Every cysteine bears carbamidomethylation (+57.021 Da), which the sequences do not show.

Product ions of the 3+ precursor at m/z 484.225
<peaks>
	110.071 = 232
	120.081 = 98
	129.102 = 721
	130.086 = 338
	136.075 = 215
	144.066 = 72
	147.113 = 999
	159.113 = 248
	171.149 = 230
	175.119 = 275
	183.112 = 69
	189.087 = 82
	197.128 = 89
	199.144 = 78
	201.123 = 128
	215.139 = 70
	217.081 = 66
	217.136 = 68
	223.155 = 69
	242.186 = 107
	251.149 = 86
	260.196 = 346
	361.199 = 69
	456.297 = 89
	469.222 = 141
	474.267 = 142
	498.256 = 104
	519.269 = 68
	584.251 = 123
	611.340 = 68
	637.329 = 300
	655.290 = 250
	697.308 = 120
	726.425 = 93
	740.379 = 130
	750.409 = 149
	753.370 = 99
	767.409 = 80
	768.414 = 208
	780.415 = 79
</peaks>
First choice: HIM[Oxidation]GQNVADYMR (high)
Calculated monoisotopic mass: 1449.6493 Da; Matched intensity: 23%; Taxon: Mus musculus; Precursor neutral mass: 1449.653 Da; Order not fixed by the main ion series: H1-I2, M3-N6, Y10-M11
Peak assignments:
<peaks>
	110.071 = 232 immonium H
	120.081 = 98 ?
	129.102 = 721 ?
	130.086 = 338 ?
	136.075 = 215 immonium Y
	144.066 = 72 ?
	147.113 = 999 ?
	159.113 = 248 ?
	171.149 = 230 ?
	175.119 = 275 y1
	183.112 = 69 ?
	189.087 = 82 ?
	197.128 = 89 ?
	199.144 = 78 ?
	201.123 = 128 ?
	215.139 = 70 ?
	217.081 = 66 ?
	217.136 = 68 ?
	223.155 = 69 a2
	242.186 = 107 ?
	251.149 = 86 b2
	260.196 = 346 ?
	361.199 = 69 ?
	456.297 = 89 ?
	469.222 = 141 y3
	474.267 = 142 ?
	498.256 = 104 ?
	519.269 = 68 b5-CH4SO
	584.251 = 123 y4
	611.340 = 68 ?
	637.329 = 300 ?
	655.290 = 250 y5
	697.308 = 120 b6
	726.425 = 93 ?
	740.379 = 130 ?
	750.409 = 149 ?
	753.370 = 99 ?
	767.409 = 80 ?
	768.414 = 208 ?
	780.415 = 79 ?
</peaks>

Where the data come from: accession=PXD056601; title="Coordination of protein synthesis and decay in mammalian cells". Species of origin: Mus musculus. Protease used: trypsin. Acquisition: HCD on Orbitrap Exploris 480.